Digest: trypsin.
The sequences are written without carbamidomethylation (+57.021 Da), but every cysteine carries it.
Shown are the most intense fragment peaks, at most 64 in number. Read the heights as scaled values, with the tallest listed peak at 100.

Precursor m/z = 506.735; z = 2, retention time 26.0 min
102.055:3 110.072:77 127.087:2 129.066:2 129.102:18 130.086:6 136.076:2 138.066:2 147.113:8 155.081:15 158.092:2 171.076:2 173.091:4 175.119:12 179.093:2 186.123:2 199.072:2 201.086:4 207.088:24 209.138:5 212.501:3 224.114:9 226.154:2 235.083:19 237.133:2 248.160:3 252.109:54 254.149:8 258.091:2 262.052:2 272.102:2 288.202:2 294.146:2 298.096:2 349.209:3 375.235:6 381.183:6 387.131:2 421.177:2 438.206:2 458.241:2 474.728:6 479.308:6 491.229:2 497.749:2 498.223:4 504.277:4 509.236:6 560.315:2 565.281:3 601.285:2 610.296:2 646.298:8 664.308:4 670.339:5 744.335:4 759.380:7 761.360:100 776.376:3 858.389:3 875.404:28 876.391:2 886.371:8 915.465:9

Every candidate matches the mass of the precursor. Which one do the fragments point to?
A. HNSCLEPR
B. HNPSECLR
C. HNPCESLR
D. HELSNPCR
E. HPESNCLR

Chosen: C (HNPCESLR).

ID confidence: 99%
Annotated peaks: y6 at 761.360 | immonium H at 110.072 | b2 at 252.109 | y7 at 875.404 | b2-NH3 at 235.083 | y1 at 175.119 | a2 at 224.114 | y5-H2O at 646.298 | y6²⁺ at 381.183 | y3 at 375.235 | y5 at 664.308 | p-NH3²⁺ at 498.223 | y4 at 504.277 | y6-NH3 at 744.335 | immonium E at 102.055 | internal-PC at 258.091 | y1-NH3 at 158.092 | y2 at 288.202 | y7²⁺ at 438.206 | internal-PCE at 387.131